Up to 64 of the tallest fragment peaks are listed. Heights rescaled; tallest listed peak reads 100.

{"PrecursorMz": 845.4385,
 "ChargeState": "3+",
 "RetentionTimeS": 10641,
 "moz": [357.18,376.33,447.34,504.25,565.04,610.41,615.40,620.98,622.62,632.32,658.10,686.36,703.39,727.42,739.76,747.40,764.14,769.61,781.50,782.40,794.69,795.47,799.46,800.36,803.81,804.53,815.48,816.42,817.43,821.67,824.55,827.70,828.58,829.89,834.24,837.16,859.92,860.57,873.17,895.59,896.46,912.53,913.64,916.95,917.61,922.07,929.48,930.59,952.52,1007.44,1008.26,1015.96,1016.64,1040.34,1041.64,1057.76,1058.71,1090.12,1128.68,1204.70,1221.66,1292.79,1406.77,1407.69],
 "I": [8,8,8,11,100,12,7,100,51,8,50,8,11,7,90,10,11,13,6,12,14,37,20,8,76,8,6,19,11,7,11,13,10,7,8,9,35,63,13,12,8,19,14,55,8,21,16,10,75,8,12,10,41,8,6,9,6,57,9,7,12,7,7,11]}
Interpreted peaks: 565.04: y8^2 | 739.76: y11^2 | 803.81: y12^2 | 916.95: y14^2 | 622.62: y9^2 | 658.10: y10^2 | 859.92: y13^2 | 799.46: b7-17 | 912.53: b8-17 | 816.42: b7 | 929.48: b8 | 913.64: b8-17 13C | 769.61: y18^3 | 610.41: y3 | 817.43: b7 13C | 703.39: b6 | 504.25: b4 | 1015.96: y16^2 | 747.40: y4 | 930.59: b8 13C | 1128.68: y8 | 376.33: y1 | 357.18: b3 | 686.36: b6-17 | 800.36: b7-17 13C | 447.34: y2 | 632.32: b5 | 1406.77: b12 | 615.40: b5-17
Hits:
  NNQFQALLQYADPVNAHYAK[+229.1629]: 0.99
Formula: C112[13C]4H173N30[15N]O33
Calculated monoisotopic mass: 2533.2917 Da
Bonds covered: 15 of 19
Protein: Polypyrimidine tract-binding protein 3 (PTBP3, O95758)
Location: 217-236
Precursor neutral mass: 2533.294 Da
Residues whose order the peaks leave open: P13-A16

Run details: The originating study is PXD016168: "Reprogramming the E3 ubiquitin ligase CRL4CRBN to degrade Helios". Species of origin: Homo sapiens. Experimental condition: run type: fraction series; strain: Jurkat; material: cells; health: T-cell acute lymphoblastic leukemia cell line; time: 4 hours; tmt channels: vehicle (DMSO) x3, ALV1 1 µM, ALV2 1 µM; fraction: 19. enzyme=trypsin. The instrument was Orbitrap Fusion Lumos, and the fragmentation method was CID. Expect fragment mass errors of up to 0.5 m/z.